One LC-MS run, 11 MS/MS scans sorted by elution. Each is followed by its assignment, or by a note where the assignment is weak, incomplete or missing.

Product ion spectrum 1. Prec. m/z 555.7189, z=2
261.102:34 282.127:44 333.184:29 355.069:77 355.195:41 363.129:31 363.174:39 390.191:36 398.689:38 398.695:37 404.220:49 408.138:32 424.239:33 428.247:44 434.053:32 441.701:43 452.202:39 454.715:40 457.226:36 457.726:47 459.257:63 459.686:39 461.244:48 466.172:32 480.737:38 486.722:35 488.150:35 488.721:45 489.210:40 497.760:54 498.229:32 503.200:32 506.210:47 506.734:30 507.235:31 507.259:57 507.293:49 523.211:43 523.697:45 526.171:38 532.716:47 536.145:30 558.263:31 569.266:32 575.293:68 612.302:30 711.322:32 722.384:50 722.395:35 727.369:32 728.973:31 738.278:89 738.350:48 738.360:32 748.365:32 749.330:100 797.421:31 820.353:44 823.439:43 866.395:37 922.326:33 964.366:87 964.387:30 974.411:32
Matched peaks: y3 +TGR (333.184), y4 +Q (461.244), y5 +N (575.293), y6 +Y (738.350), b3 +EY[Phospho]Y (536.145), y5-NH3 (558.263), y7-NH3 (964.366), b2-H2O (355.069), parent-H3PO4(2+) (506.734), parent-H3PO4(2+) M+1 (507.235)
ID: EY[Phospho]YNQTGR (prob. 99%)
Monoisotopic mass: 1109.4179 Da
Precursor mass error: +4.8 ppm
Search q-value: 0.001
Species: Homo sapiens
Precursor neutral mass: 1109.423 Da

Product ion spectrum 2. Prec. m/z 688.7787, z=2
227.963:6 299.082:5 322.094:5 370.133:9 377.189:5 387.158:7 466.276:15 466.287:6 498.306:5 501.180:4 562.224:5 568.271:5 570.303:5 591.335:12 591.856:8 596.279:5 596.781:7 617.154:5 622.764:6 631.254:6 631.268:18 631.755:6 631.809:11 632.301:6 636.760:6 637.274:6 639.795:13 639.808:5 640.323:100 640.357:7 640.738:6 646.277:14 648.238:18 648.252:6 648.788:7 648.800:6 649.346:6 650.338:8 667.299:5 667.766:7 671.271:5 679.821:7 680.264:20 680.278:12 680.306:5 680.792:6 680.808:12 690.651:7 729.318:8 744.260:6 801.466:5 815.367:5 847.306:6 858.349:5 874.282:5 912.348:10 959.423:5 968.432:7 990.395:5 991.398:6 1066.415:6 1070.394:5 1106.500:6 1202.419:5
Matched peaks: y4 (648.238), y7 +VQD (990.395), y9(2+) +RD (631.268), b3 +DRD (387.158), b6 +VQD (729.318), b7 +E (858.349), b8 +T (959.423), b9 +Y[Phospho] (1202.419), y3-H2O (501.180), y6-NH3 (874.282), b3-NH3 (370.133), b5-H2O (596.279), parent-H3PO4(2+) (639.795), parent-NH3(2+) (680.264), y7 M+1 (991.398)
ID: DRDVQDETY[Phospho]R (prob. 98%)
Monoisotopic mass: 1375.5405 Da
Precursor mass error: +1.7 ppm
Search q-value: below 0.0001
Species: Homo sapiens
Precursor neutral mass: 1375.543 Da

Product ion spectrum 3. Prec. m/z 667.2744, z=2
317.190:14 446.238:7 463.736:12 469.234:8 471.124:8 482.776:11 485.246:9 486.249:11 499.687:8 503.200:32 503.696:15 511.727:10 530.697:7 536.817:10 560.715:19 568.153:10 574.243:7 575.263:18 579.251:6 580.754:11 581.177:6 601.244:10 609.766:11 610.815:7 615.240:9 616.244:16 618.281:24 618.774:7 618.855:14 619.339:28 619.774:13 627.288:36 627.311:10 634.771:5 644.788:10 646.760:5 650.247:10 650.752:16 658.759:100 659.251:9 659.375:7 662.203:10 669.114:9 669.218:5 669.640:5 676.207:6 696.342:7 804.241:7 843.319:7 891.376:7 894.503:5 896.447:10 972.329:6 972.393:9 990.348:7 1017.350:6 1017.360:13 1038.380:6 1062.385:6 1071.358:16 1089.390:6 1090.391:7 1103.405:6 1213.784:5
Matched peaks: y3 +AAR (317.190), y4 +E (446.238), y7(2+) +RY[Phospho]C[Carbamidomethyl] (503.200), y8(2+) +D (560.715), b4 (485.246), b7 +Y[Phospho]C[Carbamidomethyl]E (1017.350), y8-NH3 (1103.405), y9-H2O(2+) (601.244), b8-NH3 (1071.358), parent-H3PO4(2+) (618.281), parent-NH3(2+) (658.759)
ID: NVDRY[Phospho]C[Carbamidomethyl]EAAR (prob. 99%)
Monoisotopic mass: 1332.5282 Da
Precursor mass error: +4.5 ppm
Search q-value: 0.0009
Species: Homo sapiens
Precursor neutral mass: 1332.534 Da

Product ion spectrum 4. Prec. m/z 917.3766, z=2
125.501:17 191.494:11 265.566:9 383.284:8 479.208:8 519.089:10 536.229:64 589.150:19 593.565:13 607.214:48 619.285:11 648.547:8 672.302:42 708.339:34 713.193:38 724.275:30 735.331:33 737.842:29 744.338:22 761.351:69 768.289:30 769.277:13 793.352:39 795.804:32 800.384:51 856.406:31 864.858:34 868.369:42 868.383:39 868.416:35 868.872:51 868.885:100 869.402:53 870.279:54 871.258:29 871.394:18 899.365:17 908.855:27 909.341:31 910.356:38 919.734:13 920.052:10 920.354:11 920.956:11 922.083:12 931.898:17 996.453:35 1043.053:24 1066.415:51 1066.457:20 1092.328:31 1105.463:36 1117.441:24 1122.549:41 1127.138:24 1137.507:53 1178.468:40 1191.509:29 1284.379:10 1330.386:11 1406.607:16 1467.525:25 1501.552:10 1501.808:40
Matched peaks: y10 (1066.457), y11 +A (1137.507), b6 (768.289), b13 (1501.552), y8-H3PO4 (800.384), b10-NH3 (1105.463), b11-H3PO4 (1191.509), parent-H3PO4(2+) (868.383), parent-NH3(2+) (908.855)
ID: VC[Carbamidomethyl]RNS[Phospho]APASVS[Phospho]PDGTR (prob. 70%); VC[Carbamidomethyl]RNS[Phospho]APAS[Phospho]VSPDGTR (prob. 15%)
Localization is not certain.
Species: Homo sapiens
Precursor neutral mass: 1832.739 Da

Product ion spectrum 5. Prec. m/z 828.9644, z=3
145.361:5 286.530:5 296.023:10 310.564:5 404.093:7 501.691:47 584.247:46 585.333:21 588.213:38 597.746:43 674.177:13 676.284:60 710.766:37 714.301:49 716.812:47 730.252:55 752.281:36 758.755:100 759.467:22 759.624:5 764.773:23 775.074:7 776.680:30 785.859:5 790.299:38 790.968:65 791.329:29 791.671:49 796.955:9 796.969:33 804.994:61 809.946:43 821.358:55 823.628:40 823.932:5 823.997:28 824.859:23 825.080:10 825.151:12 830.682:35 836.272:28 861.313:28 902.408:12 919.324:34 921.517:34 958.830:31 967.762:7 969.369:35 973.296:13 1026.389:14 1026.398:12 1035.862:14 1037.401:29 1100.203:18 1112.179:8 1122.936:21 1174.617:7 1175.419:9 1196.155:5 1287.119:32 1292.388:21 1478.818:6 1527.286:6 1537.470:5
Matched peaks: y13(2+) (730.252), y14(2+) +G (758.755), b9 (969.369), b10 +G (1026.398), b12(2+) +PA (597.746), b17(2+) (861.313)
ID: DGDHVC[Carbamidomethyl]SPTGPASSS[Phospho]GEDDDEDR (prob. 30%); DGDHVC[Carbamidomethyl]SPTGPASS[Phospho]SGEDDDEDR (prob. 20%); DGDHVC[Carbamidomethyl]SPTGPAS[Phospho]SSGEDDDEDR (prob. 10%)
Localization is not certain.
Precursor neutral mass: 2483.871 Da

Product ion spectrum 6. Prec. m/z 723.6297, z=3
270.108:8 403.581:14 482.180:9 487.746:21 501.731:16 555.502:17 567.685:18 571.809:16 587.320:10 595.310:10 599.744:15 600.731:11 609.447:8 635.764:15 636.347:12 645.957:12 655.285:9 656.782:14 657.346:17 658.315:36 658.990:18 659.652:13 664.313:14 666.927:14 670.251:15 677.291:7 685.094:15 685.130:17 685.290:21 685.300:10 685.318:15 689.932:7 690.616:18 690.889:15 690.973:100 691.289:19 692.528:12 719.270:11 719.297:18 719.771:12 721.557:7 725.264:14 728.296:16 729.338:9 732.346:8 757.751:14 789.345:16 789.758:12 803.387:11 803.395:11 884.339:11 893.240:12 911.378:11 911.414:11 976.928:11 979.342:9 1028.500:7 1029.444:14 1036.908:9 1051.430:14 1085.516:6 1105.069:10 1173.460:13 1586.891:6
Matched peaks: y6 (732.346), y7 +A (803.387), y10 +GPA (1028.500), y11 +G (1085.516), y17(2+) (884.339), b15(2+) (719.270), parent-H3PO4(3+) (690.973), b15(2+) M+1 (719.771)
ID: TGSRPS[Phospho]S[Phospho]HGGGGPAAAEEEVR (prob. 45%); TGS[Phospho]RPSS[Phospho]HGGGGPAAAEEEVR (prob. 15%); TGS[Phospho]RPS[Phospho]SHGGGGPAAAEEEVR (prob. 10%); T[Phospho]GSRPSS[Phospho]HGGGGPAAAEEEVR (prob. 10%)
Localization is not certain.
Precursor neutral mass: 2167.867 Da

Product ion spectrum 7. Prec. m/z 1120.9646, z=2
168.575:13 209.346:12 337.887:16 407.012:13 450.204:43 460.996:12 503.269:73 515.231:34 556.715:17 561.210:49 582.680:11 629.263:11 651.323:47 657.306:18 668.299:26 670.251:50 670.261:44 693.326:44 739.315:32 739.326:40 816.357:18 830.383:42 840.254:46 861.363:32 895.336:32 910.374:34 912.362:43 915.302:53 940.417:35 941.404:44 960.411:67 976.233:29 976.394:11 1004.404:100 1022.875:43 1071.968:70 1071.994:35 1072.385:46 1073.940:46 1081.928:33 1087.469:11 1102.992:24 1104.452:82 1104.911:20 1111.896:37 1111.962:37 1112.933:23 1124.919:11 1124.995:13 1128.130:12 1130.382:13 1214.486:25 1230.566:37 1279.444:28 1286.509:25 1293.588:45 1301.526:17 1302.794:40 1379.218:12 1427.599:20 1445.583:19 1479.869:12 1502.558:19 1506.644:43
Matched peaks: y4 (503.269), y5 +S[Phospho] (670.261), y7 +QN (912.362), y10 +SSQ (1214.486), y11 +S (1301.526), y13 +GS (1445.583), y19(2+) (960.411), b7 (668.299), b8 +A (739.326), b11 +GGS (940.417), y7-NH3 (895.336), y13-H2O (1427.599), parent-H3PO4(2+) (1071.968), parent-H2O(2+) (1111.962)
ID: SFSTGTSAGGSSSSQQNS[Phospho]PQMK (prob. 90%)
Monoisotopic mass: 2239.9053 Da
Precursor mass error: +4.2 ppm
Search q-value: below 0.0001
Species: Homo sapiens
Precursor neutral mass: 2239.915 Da

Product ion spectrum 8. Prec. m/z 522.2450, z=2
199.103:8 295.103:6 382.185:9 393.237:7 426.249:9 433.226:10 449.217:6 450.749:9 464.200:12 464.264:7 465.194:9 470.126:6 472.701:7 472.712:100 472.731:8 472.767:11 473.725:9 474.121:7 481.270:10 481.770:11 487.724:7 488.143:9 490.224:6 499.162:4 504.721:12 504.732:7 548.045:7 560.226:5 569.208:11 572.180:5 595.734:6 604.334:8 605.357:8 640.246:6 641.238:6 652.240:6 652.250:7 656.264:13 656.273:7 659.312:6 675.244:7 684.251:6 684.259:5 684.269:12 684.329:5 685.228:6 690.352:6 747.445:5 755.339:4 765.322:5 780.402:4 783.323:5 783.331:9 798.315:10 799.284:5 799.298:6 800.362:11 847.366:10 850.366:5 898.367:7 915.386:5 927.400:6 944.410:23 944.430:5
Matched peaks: y5 (604.334), y6 +Y[Phospho] (847.366), y7 +P (944.410), y7(2+) (472.712), b4 (569.208), b6 +TL (783.331), y7-NH3 (927.400), y7-NH3(2+) (464.200), b5-H2O (652.240), b6-H2O (765.322), a6 (755.339), int. PY[Phospho]ETL (684.269), int. PY[Phospho]ETLN (798.315)
ID: VPY[Phospho]ETLNK (prob. 99%)
Monoisotopic mass: 1042.4736 Da
Precursor mass error: +1.7 ppm
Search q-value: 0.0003
Species: Homo sapiens
Precursor neutral mass: 1042.475 Da

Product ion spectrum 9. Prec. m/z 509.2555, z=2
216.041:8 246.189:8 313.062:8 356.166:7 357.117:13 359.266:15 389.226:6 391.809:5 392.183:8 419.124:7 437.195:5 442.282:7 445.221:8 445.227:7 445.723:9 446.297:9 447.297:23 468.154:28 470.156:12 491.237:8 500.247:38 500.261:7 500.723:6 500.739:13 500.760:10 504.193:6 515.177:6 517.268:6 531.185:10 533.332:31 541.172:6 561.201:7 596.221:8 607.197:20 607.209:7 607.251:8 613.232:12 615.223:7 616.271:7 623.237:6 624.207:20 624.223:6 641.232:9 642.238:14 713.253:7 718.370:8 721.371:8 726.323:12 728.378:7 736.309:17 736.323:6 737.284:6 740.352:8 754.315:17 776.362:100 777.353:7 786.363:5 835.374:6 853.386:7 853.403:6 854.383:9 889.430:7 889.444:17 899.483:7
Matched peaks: y3 +LVK (359.266), y4 +S (446.297), y5 +S (533.332), y6 +Y[Phospho] (776.362), y7 +L (889.444), y7(2+) (445.227), b3-NH3 (468.154), b5-H2O (641.232), b6-H2O (754.315), b7-H2O (853.386), parent-H2O(2+) (500.247), parent-NH3(2+) (500.739), int. LY[Phospho]SS (531.185), immonium Y(ph) (216.041)
ID: QLY[Phospho]SSLVK (prob. 99%)
Monoisotopic mass: 1016.4944 Da
Precursor mass error: +2.0 ppm
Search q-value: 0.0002
Species: Homo sapiens
Precursor neutral mass: 1016.496 Da

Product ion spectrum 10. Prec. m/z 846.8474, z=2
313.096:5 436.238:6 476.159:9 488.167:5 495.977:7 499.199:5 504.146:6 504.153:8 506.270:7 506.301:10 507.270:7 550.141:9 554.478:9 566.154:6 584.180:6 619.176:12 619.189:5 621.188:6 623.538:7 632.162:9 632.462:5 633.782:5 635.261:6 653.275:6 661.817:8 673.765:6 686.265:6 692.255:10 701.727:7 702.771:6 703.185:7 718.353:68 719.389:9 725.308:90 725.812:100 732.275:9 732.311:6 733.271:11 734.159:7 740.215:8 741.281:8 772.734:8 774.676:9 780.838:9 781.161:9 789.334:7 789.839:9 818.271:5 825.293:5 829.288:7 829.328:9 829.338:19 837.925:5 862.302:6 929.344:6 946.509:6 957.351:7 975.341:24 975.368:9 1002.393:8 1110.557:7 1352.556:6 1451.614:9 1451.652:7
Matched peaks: y4 (506.270), y6 +PD (718.353), y10 (1352.556), y11(2+) +P (725.308), y12(2+) +Q (789.334), b4 (584.180), b7 +YDI (975.341), y12-NH3(2+) (780.838), b4-H2O (566.154), b7-H2O (957.351), int. PY[Phospho]Y (504.153), int. PY[Phospho]YD (619.176), y11(2+) M+1 (725.812), y12(2+) M+1 (789.839)
ID: DQPY[Phospho]YDIPDAPYR (prob. 85%); DQPYY[Phospho]DIPDAPYR (prob. 10%)
Localization is not certain.
Monoisotopic mass: 1691.6869 Da
Precursor mass error: -3.9 ppm
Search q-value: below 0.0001
Species: Homo sapiens
Precursor neutral mass: 1691.680 Da

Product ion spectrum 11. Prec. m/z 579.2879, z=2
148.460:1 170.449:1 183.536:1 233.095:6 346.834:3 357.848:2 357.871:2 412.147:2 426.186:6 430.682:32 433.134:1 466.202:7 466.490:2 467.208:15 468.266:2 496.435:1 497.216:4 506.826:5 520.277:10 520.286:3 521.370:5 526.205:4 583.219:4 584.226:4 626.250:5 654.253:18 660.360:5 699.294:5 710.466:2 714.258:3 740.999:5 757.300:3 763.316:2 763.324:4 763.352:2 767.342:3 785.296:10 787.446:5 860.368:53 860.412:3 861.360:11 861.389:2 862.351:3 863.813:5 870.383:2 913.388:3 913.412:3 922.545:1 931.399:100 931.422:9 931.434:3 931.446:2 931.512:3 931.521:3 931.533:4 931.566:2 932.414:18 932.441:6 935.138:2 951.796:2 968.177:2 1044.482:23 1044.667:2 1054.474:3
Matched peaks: y4 (520.277), y5 +Y[Phospho] (763.316), y6 +P (860.368), y6(2+) (430.682), y7 +A (931.399), y7(2+) (466.202), y8 +L (1044.482), y7-H2O (913.388), int. PY[Phospho]LE (583.219), int. PY[Phospho]LEM (714.258)
ID: ILAPY[Phospho]LEMK (prob. 99%)
Monoisotopic mass: 1156.5603 Da
Precursor mass error: +0.8 ppm
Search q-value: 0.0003
Species: Homo sapiens
Precursor neutral mass: 1156.561 Da

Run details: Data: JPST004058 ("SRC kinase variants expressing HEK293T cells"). The sample originates from Homo sapiens. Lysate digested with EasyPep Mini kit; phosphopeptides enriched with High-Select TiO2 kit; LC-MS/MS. Sample details: strain: HEK293T; material: cell lysate; extract: TiO2 phosphopeptide enrichment. Digest: trypsin.